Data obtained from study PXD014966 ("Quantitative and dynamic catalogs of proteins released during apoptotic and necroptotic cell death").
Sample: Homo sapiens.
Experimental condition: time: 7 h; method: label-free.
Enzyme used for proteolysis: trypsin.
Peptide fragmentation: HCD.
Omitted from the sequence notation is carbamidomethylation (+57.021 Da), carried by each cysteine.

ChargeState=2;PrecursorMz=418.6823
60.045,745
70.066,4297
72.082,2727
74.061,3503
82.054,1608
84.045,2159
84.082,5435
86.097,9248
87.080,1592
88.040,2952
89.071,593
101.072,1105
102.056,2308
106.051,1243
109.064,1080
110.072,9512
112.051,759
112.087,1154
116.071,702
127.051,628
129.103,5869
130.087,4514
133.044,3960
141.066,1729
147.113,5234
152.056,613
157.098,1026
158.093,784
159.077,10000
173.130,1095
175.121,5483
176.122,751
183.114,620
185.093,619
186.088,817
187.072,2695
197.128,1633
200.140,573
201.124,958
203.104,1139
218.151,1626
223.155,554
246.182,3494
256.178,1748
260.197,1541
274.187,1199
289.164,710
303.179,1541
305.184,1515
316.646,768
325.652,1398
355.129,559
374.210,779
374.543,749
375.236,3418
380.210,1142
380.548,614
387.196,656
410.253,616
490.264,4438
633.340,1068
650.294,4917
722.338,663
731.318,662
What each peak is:
y_1 +R	175.121
y_2 +V	274.187
y_3 +T	375.236
y_4 +D	490.264
y_5 +C	650.294
y_5^2	325.652
b_2 +DA	187.072
y_1-NH3	158.093
y_2-H2O	256.178
y_5-H2O^2	316.646
a_1	88.040
a_2	159.077
immonium V	72.082
immonium T	74.061
immonium R-NH3	112.087
immonium C(cam)	133.044
Proposed sequence: DACDTVR (98%)
Modified residues: only the fixed ones; Elemental formula: C31H53N11O14S; Monoisotopic mass: 835.3494 Da; Precursor mass error: +0.8 ppm; Source protein: Hsp70-binding protein 1 (HSPBP1, Q9NZL4); Taxon: Homo sapiens; Observed mass: 835.350 Da; Order not fixed by the main ion series: D1-A2